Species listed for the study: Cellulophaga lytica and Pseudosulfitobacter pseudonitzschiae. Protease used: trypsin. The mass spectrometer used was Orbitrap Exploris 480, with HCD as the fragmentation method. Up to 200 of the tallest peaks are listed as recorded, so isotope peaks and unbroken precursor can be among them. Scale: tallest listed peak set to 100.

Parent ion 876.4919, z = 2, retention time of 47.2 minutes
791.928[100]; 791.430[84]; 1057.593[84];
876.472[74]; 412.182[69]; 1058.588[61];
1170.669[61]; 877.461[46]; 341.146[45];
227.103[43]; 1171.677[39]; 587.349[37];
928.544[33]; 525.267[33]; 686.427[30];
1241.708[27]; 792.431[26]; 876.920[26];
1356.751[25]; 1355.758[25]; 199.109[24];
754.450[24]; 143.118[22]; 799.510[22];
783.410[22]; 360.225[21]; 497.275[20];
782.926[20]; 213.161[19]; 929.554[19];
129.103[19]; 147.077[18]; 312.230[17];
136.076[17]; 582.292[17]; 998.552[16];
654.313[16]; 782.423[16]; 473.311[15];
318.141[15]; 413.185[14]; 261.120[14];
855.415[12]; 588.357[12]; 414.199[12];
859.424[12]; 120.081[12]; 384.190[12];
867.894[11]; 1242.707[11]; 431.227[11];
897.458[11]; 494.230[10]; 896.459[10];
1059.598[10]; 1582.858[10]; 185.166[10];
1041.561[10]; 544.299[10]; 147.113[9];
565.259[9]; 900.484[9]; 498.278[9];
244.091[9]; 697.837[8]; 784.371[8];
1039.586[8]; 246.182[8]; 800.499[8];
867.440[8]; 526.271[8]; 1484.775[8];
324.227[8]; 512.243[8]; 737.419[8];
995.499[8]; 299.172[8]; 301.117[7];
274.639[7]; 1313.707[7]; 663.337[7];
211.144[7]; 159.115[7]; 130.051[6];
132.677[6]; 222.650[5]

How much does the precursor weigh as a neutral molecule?
First m/z − 1.00728, then × 2: 1750.969 Da.

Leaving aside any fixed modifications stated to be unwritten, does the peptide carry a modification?
No, none.

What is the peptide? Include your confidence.
GIPENAIEELVNLNVK [0.90]

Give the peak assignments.
y1-H2O (129.103); a2 (143.118); y1 (147.113); internal LV-CO (185.166); internal PE-CO (199.109); internal IP (211.144); internal LV (213.161); internal PE (227.103); internal EN (244.091); y2 (246.182); internal NAI (299.172); internal PEN (341.146); y3 (360.225); internal PENA (412.182); internal PENA isotope (413.185); y4 (473.311); b5-NH3 (494.230); internal PENAI (525.267); internal PENAI isotope (526.271); b6-NH3 (565.259); b6 (582.292); y5 (587.349); y5 isotope (588.357); internal PENAIE (654.313); y6 (686.427); y14-H2O++ (782.423); y14-NH3++ (782.926); y14++ (791.430); y14++ isotope (791.928); y14++ 2nd isotope (792.431); y7 (799.510); y8 (928.544); y8 isotope (929.554); y9-H2O (1039.586); y9 (1057.593); y9 isotope (1058.588); y9 2nd isotope (1059.598); y10 (1170.669); y10 isotope (1171.677); y11 (1241.708); y11 isotope (1242.707); y12 (1355.758); y12 isotope (1356.751); y13 (1484.775)

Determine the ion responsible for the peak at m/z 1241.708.
mz=1241.708; ion=y11; description=the last 11 residues (AIEELVNLNVK), charge 1+

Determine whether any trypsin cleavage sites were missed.
No missed cleavages.